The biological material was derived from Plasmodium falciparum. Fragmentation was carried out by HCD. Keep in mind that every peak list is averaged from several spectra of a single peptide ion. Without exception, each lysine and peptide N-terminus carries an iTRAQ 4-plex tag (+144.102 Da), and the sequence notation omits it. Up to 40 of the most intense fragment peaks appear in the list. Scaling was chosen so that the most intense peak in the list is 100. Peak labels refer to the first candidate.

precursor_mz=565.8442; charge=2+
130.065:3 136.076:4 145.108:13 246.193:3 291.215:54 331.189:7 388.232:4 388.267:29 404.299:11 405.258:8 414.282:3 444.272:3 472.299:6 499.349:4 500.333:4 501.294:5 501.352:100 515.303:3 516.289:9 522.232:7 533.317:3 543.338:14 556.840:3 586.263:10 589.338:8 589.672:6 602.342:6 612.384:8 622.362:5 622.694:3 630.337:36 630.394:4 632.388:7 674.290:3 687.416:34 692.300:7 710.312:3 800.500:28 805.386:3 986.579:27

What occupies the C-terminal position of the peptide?
Lysine (K).

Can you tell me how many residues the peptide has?
It has 7 residues.

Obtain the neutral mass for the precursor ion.
It comes to 1129.674 Da, via (m/z − 1.00728) × 2.

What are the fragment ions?
291.215 -> y1 | 404.299 -> y2 | 501.352 -> y3 | 630.394 -> y4 | 687.416 -> y5 | 800.500 -> y6 | 331.189 -> b1 | 444.272 -> b2 | 501.294 -> b3 | 630.337 -> b4 | 612.384 -> y4-H2O | 602.342 -> a4 | 556.840 -> precursor-H2O²⁺ | 145.108 -> intact tag

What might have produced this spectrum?
#1 WLGEPIK: confident, 99%

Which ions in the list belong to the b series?
b1, b2, b3 and b4.

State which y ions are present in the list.
y1, y2, y3, y4, y5 and y6.

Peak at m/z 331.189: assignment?
m/z 331.189: b1, the first residue (W), charge 1+.